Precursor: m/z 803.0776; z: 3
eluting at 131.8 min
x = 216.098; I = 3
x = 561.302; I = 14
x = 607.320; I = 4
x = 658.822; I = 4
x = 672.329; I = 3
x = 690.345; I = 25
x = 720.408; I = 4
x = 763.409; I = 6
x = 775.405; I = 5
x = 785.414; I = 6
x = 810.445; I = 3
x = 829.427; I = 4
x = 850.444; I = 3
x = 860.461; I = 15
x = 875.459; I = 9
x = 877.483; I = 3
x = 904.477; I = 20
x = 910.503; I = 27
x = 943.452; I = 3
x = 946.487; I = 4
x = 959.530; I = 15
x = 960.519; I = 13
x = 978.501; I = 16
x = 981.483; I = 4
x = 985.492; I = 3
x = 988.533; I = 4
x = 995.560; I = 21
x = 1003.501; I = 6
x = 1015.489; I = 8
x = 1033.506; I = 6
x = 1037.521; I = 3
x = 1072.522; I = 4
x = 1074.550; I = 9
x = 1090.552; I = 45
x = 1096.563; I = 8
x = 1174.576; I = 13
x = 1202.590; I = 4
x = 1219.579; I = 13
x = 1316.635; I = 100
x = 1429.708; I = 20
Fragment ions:
ion	m/z
b2	216.098
y5	561.302
y12++	658.822
y6-H2O	672.329
y6	690.345
y7-H2O	785.414
b8	850.444
y8	904.477
b9	978.501
y9	1033.506
y10-H2O	1072.522
b10-NH3	1074.550
y10	1090.552
y20++	1096.563
y11	1219.579
y12	1316.635
y13	1429.708
Sequences that fit:
1. NTGVVLEHQLPEGETIEGLSER (confidence 0.90)
Modified residues: none
Theoretical neutral mass: 2406.2027 Da
Precursor error: +3.4 ppm
Cleavages seen: 10 of 21
Observed mass: 2406.211 Da
Order not shown by the fragments: N1-T2, G3-H8, T15-I16, G18-R22

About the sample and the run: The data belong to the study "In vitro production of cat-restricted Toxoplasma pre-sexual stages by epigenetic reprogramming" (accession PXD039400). The study covers Homo sapiens and Toxoplasma gondii RH. Sample details: strain: RH AP2XII-1 mAID / AP2XI-2 mAID; material: infected human foreskin fibroblast cells; genotype: AP2XII-1 and AP2XI-2 conditional double knockdown (auxin-inducible degron); treatment: indole-3-acetic acid (AP2 depletion); time: 48 h; medium: DMEM with 10% fetal bovine serum. Cleaved with trypsin. Tandem mass spectra were obtained on Q Exactive HF.